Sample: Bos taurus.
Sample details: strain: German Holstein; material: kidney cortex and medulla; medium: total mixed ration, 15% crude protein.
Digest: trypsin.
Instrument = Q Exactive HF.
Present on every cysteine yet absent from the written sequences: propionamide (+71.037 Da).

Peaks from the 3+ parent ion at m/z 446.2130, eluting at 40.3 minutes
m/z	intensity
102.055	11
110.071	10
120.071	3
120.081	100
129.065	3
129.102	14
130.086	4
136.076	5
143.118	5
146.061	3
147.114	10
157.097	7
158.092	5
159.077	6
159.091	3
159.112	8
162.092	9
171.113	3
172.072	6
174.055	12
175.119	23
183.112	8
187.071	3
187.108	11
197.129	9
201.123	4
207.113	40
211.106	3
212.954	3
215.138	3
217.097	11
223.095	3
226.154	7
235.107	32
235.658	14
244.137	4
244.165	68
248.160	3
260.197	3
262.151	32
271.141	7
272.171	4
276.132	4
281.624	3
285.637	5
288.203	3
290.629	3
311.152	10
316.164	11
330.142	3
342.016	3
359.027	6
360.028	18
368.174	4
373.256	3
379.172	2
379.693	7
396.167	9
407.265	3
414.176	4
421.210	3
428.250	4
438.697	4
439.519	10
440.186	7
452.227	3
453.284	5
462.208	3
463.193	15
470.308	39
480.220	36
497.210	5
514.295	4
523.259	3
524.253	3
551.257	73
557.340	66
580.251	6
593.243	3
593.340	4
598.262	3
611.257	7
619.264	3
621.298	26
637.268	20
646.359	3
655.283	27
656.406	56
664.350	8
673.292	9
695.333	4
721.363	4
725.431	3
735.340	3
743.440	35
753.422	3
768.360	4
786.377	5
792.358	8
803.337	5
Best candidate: EFHTTGLAW[Dioxidation]SR (0.90)
PTMs: dioxidation on W9 | Calculated monoisotopic mass: 1335.6208 Da | Intensity explained: 34% | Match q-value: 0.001 | Protein match: Adenylyl cyclase-associated protein 1 (CAP1, Q3SYV4) | Protein positions: 199-209
Annotation:
* 102.055 = a1
* 110.071 = H immonium
* 120.081 = F immonium
* 158.092 = y1-NH3
* 159.091 = W immonium
* 175.119 = y1
* 244.137 = y2-H2O
* 262.151 = y2
* 276.132 = y4(2+)
* 396.167 = b3-H2O
* 414.176 = b3
* 462.208 = y3-H2O
* 463.193 = y3-NH3
* 480.220 = y3
* 497.210 = b4-H2O
* 551.257 = y4
* 598.262 = b5-H2O
* 655.283 = b6-H2O
* 673.292 = b6
* 721.363 = y6
* 768.360 = b7-H2O
* 786.377 = b7